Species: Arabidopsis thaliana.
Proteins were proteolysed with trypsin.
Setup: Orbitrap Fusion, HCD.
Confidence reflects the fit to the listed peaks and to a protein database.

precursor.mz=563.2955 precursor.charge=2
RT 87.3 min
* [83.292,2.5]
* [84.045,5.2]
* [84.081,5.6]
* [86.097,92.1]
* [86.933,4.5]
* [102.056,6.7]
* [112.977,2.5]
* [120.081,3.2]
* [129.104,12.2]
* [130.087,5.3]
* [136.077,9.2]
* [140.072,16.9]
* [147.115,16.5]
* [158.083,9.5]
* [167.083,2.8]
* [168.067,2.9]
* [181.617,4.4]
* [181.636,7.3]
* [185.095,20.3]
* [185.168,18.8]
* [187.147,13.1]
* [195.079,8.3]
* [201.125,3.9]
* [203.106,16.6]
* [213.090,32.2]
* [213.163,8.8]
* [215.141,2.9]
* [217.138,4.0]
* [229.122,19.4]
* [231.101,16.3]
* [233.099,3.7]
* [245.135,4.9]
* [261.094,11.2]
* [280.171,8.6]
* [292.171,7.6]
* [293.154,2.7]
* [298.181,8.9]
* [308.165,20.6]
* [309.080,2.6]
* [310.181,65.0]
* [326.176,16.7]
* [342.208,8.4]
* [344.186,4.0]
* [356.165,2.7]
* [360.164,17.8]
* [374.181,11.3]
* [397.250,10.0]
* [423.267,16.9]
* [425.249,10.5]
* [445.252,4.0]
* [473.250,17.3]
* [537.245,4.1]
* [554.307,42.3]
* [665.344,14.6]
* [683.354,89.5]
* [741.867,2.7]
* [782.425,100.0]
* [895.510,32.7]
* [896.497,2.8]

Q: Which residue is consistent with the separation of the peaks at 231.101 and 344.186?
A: Spacing 113.085 -> leucine or isoleucine (L/I), residue mass 113.084.

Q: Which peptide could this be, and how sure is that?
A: ETIVEMIYK, high

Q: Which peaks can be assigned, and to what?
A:
- imm. E-H2O, 84.045
- imm. K-NH3, 84.081
- imm. L/I, 86.097
- a1, 102.056
- y1-H2O, 129.104
- y1-NH3, 130.087
- imm. Y, 136.077
- y1, 147.115
- internal IV-CO, 185.168
- internal TI-CO, 187.147
- internal VE-CO, 201.125
- a2, 203.106
- b2-H2O, 213.090
- internal IV, 213.163
- internal TI, 215.141
- internal MI-CO, 217.138
- internal VE, 229.122
- b2, 231.101
- internal EM-CO, 233.099
- internal MI, 245.135
- internal EM, 261.094
- y2-H2O, 292.171
- y2-NH3, 293.154
- y2, 310.181
- b3-H2O, 326.176
- internal IVE, 342.208
- b3, 344.186
- internal VEM, 360.164
- internal EMI, 374.181
- y3, 423.267
- b4-H2O, 425.249
- internal IVEM, 473.250
- internal EMIY, 537.245
- y4, 554.307
- y5-H2O, 665.344
- y5, 683.354
- y6, 782.425
- y7, 895.510

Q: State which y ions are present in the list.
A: y1, y2, y3, y4, y5, y6 and y7.

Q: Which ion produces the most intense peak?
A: mz=782.425; ion=y6; description=the last 6 residues (VEMIYK), charge 1+

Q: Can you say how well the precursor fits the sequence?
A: m/z (calc) = 563.2967; error = -2.0 ppm.